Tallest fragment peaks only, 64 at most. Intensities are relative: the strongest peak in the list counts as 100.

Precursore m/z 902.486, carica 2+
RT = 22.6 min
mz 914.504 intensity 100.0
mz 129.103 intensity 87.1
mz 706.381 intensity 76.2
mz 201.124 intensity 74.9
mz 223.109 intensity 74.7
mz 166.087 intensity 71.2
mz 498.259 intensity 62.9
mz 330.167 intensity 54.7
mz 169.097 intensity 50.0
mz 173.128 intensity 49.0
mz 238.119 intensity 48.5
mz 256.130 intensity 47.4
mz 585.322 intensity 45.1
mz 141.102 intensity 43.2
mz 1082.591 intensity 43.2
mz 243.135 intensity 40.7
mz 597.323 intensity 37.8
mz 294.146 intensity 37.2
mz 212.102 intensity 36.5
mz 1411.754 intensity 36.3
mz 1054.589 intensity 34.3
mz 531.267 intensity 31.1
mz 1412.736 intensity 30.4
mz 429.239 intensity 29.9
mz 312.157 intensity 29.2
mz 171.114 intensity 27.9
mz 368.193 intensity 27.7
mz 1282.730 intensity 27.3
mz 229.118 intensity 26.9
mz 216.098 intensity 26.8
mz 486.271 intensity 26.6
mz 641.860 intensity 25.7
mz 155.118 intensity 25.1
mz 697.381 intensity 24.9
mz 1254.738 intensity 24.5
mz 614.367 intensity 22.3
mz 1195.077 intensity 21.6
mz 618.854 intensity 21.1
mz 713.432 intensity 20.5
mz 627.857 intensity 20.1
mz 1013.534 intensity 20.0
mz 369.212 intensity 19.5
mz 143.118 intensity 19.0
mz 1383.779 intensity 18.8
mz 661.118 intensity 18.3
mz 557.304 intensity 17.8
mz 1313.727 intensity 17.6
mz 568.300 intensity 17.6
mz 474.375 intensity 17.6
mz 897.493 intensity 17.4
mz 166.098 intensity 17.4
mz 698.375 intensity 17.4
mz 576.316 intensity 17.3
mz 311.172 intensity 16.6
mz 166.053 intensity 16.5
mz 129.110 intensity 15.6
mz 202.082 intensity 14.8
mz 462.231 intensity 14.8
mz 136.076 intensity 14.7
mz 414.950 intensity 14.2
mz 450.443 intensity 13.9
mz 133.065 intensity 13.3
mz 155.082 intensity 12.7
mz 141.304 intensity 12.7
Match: VTERKVSNPASLEVAGF (prob. 99%)
Elemental formula: C79H130N22O26 | Monoisotopic mass: 1802.9527 Da | Backbone bonds with an ion: 13 of 16 | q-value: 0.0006 | Protein match: Lipoprotein (NITMOv2_3711, A0A0K2GGL1) | Location: 174-190 | Protein's organism: Nitrospira moscoviensis | Precursor neutral mass: 1802.957 Da | Stretches of unproven order: V1-T2, S7-N8, P9-A10
Interpreted peaks: b8 at 914.504 | b13²⁺ at 706.381 | b2 at 201.124 | y2 at 223.109 | y1 at 166.087 | internal PASLE at 498.259 | b3 at 330.167 | internal PA at 169.097 | a2 at 173.128 | internal PAS-H2O at 238.119 | internal PAS at 256.130 | b11²⁺ at 585.322 | internal PA-CO at 141.102 | b10 at 1082.591 | internal LE at 243.135 | internal PASLEV at 597.323 | y3 at 294.146 | internal NP at 212.102 | b13 at 1411.754 | b3-H2O at 312.157 | internal VA at 171.114 | b12 at 1282.730 | internal EV at 229.118 | b4 at 486.271 | b12²⁺ at 641.860 | b13-H2O²⁺ at 697.381 | b5 at 614.367 | b6 at 713.432 | internal PASL at 369.212 | internal VA-CO at 143.118 | b8-NH3 at 897.493 | b11-H2O²⁺ at 576.316 | internal SN at 202.082

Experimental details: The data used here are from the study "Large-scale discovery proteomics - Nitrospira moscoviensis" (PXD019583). Source species: Nitrospira moscoviensis. Protein cleavage by chymotrypsin. Instrument | Q Exactive.